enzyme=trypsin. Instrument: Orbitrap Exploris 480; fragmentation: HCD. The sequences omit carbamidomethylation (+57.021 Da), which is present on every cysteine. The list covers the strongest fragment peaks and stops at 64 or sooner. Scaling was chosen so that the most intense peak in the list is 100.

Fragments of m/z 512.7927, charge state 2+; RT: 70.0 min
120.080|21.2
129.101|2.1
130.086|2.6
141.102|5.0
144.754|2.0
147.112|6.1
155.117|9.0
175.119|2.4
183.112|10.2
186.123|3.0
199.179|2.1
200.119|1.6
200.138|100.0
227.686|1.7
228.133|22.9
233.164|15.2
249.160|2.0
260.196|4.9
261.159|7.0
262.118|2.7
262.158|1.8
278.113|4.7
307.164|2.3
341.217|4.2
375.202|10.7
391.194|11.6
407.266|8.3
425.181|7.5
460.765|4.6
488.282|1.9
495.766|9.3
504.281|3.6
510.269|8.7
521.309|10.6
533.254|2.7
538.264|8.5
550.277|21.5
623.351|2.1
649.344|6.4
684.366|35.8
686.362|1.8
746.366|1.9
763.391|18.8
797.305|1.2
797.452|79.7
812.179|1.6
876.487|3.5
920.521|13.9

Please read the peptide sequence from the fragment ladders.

The precursor appears at m/z 512.7927 with charge 2+; its neutral mass is 1023.571 Da.

In the y series, reading runs from the C-terminus and begins at water plus a proton (19.018):
y1 147.112: +128.094 = K
y2 260.196: +113.084 = L/I
y3 407.266: +147.070 = F
y4 521.309: +114.043 = N
y5 684.366: +163.057 = Y
y6 797.452: +113.086 = L/I
Interval from the last y ion to the full peptide (MH+): 227.13 = perhaps A + R, or L/I + N, or Q + V (order unknown)

In the b series, reading runs from the N-terminus and begins at a proton (1.007):
b2 228.133: +227.126 = perhaps A + R, or L/I + N, or Q + V (order unknown)
b3 341.217: +113.084 = L/I
b4 504.281: +163.064 = Y

Result: [227.126]LYNFLK, incomplete where a mass is shown. Read L as L or I.

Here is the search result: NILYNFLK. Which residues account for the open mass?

227.126: NI, 227.127 by calculation
Peptide mass: 1023.575 Da (calculated).

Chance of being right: 0.99
Explained peaks:
  200.138 a2
  797.452 y6
  684.366 y5
  228.133 b2
  120.080 immonium F
  391.194 int. LYN
  521.309 y4
  538.264 int. LYNF
  407.266 y3
  425.181 int. YNF
  261.159 y4++
  147.112 y1
  260.196 y2
  278.113 int. YN
  341.217 b3
  504.281 b4
  262.118 int. NF
  130.086 y1-NH3
  129.101 y1-H2O
Apparently also in the isolation window: FLNVPMFR (2+, m/z 512.28): y1 175.119, b3 375.202, y4 550.277, y5 649.344, y6 763.391